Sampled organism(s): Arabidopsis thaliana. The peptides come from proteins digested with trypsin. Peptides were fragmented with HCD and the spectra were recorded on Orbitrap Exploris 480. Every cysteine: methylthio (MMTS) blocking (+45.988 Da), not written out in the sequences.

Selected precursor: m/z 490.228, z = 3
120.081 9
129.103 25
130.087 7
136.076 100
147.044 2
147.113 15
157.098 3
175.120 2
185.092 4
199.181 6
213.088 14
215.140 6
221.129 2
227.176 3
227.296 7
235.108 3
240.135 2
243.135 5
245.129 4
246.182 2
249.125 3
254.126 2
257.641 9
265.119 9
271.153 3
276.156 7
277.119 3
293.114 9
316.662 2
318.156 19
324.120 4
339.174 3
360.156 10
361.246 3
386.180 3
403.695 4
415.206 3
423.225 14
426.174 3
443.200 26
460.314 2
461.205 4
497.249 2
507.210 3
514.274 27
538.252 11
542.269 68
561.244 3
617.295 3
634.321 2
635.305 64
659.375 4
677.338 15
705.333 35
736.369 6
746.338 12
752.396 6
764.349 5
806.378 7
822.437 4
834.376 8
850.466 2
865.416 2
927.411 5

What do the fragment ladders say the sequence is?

Neutral precursor mass: 1467.662 Da, from m/z 490.228 at charge 3+.

From a start of water plus a proton (19.018), the y ions read from the C-terminal end:
y1 147.113: +128.095 = K
y2 276.156: +129.043 = E
y3 423.225: +147.069 = F
y4 538.252: +115.027 = D
y5 635.305: +97.053 = P
y6 764.349: +129.044 = E
y7 927.411: +163.062 = Y
Final y -> MH+: 541.26 = residues not identified by this step

Series: b; read from: N-terminus; start: a proton (1.007):
b2 271.153: +270.146 = maybe N + R; order not shown
b3 386.180: +115.027 = D
b4 443.200: +57.020 = G
b5 542.269: +99.069 = V
b6 705.333: +163.064 = Y
b7 834.376: +129.043 = E

These singly charged ions give only part of the sequence: [270.146 Da]DGVYEPDFEK.

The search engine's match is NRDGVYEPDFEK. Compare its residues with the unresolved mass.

The gap of 270.146 is NR, calculated 270.144.
The whole peptide comes to 1467.663 Da, against 1467.662 measured.

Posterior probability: 99%
Peak annotations: 120.081 Imm-F, 129.103 y1-H2O, 130.087 y1-NH3, 136.076 Imm-Y, 147.113 y1, 157.098 internal-GV, 185.092 internal-PD-CO, 213.088 internal-PD, 249.125 internal-FE-CO, 254.126 b2-NH3, 265.119 internal-YE-CO, 271.153 b2, 276.156 y2, 277.119 internal-FE, 293.114 internal-YE, 318.156 y5(2+), 360.156 internal-PDF, 386.180 b3, 415.206 a4, 423.225 y3, 426.174 b4-NH3, 443.200 b4, 514.274 a5, 538.252 y4, 542.269 b5, 617.295 y5-H2O, 635.305 y5, 677.338 a6, 705.333 b6, 746.338 y6-H2O, 764.349 y6, 806.378 a7, 834.376 b7, 927.411 y7